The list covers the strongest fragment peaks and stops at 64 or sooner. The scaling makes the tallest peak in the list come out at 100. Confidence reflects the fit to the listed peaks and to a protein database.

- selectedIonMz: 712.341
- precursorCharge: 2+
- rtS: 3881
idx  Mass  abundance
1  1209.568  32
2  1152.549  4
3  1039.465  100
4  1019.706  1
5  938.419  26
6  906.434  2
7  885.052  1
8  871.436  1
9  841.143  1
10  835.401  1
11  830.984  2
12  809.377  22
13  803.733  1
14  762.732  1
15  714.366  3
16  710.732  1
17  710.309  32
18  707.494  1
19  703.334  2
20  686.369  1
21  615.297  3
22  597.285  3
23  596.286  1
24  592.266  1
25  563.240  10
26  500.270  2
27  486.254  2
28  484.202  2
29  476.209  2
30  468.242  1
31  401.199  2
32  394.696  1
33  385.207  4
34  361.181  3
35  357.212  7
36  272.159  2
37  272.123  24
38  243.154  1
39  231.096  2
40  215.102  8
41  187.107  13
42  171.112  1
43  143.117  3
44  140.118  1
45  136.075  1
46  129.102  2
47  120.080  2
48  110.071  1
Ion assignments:
120.080	immonium F
143.117	internal-GI-CO
171.112	internal-GI
187.107	a2
215.102	b2
231.096	internal-TE
272.123	b3
272.159	internal-GIT
357.212	a4
361.181	y3
385.207	b4
401.199	internal-GITE
468.242	b5-H2O
476.209	y4
486.254	b5
563.240	y5
596.286	y11-H2O²⁺
597.285	b6-H2O
615.297	b6
686.369	a7
703.334	precursor-H2O²⁺
710.309	y6
714.366	b7
809.377	y7
938.419	y8
1039.465	y9
1152.549	y10
1209.568	y11
Candidate peptides: {"DVGITEVFSDRAD": "99%"}
PTMs: none; Molecular formula: C60H94N16O24; Calculated monoisotopic mass: 1422.6627 Da; Share of listed intensity explained: 92%; Bond coverage: 9 of 12; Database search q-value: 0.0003; From protein: Alpha-1-antiproteinase (SERPINA1, P34955); Residues: 327-339; Residues the ladder does not order: D1-V2, R11-D13

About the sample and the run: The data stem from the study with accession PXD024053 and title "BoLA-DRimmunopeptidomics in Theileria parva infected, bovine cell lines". Sample source (organism): Bos taurus. The experiment did not involve protease digestion of the sample.